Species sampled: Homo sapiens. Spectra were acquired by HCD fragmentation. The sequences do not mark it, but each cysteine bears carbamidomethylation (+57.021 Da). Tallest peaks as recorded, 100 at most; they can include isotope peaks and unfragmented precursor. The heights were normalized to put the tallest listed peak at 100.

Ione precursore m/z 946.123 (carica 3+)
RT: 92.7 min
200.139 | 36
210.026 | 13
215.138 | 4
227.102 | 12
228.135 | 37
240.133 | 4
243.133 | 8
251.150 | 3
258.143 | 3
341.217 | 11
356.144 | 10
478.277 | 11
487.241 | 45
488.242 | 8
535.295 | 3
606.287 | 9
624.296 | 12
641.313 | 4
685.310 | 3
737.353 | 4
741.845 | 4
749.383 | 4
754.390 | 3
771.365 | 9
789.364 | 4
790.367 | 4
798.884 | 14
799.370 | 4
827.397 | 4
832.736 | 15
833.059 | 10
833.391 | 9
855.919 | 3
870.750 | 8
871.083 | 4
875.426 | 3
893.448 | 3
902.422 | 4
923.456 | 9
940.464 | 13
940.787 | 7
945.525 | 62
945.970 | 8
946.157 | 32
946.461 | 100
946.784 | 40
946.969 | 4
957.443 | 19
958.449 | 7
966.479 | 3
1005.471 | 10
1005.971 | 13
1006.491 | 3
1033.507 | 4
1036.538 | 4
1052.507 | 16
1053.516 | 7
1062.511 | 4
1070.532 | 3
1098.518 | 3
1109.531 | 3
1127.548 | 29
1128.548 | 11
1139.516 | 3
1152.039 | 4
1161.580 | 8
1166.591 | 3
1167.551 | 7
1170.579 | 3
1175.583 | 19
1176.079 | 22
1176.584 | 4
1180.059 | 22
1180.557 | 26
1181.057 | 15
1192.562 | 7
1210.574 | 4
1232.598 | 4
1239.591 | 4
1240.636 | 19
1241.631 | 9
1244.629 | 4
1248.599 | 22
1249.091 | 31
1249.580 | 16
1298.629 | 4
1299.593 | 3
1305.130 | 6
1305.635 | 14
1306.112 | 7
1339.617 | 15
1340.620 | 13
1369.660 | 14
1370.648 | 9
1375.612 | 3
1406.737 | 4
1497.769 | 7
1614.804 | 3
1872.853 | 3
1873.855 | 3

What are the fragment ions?
487.241 y4, 624.296 y5 +H, 771.365 y6 +F, 957.443 y7 +W, 1070.532 y8 +L, 1127.548 y9 +G, 1240.636 y10 +I, 1369.660 y11 +E, 1497.769 y12 +K, 749.383 y12(2+), 1180.059 y21(2+), 1248.599 y22(2+) +H, 1305.130 y23(2+) +I, 228.135 b2 +NI, 341.217 b3 +I, 478.277 b4 +H, 535.295 b5 +G, 737.353 b7 +SD, 923.456 b9 +SV, 1052.507 b10 +E, 1139.516 b11 +S, 1210.574 b12 +A, 1339.617 b13 +E, 798.884 b15(2+) +KE, 940.464 b18(2+) +IGL, 1033.507 b19(2+) +W, 1175.583 b21(2+) +FH, 243.133 y2-H2O, 606.287 y5-H2O, 1109.531 y9-H2O, 1239.591 y22-H2O(2+), 1192.562 b12-H2O, 790.367 b15-NH3(2+), 875.426 b17-NH3(2+), 1098.518 b20-NH3(2+), 1166.591 b21-H2O(2+), 200.139 a2, 227.102 internal PE, 240.133 internal EK-H2O, 251.150 internal IH, 258.143 internal EK, 356.144 internal PEE, 488.242 y4+i, 958.449 y7+i, 1053.516 b10+i, 1128.548 y9+i, 1176.079 b21(2+)+i, 1176.584 b21(2+)+2i, 1180.557 y21(2+)+i, 1181.057 y21(2+)+2i, 1241.631 y10+i, 1249.091 y22(2+)+i, 1305.635 y23(2+)+i, 1340.620 b13+i

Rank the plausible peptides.
NIIHGSDSVESAEKEIGLWFHPEEL (90%)

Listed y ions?
y4, y5, y6, y7, y8, y9, y10, y11, y12, y21, y22 and y23.

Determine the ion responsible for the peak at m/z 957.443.
m/z 957.443, ion y7, the last 7 residues (WFHPEEL), charge 1+.

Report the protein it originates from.
Nucleoside diphosphate kinase A (NME1, P15531), residues 115 to 139.

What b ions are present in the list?
b2, b3, b4, b5, b7, b9, b10, b11, b12, b13, b15, b18, b19 and b21.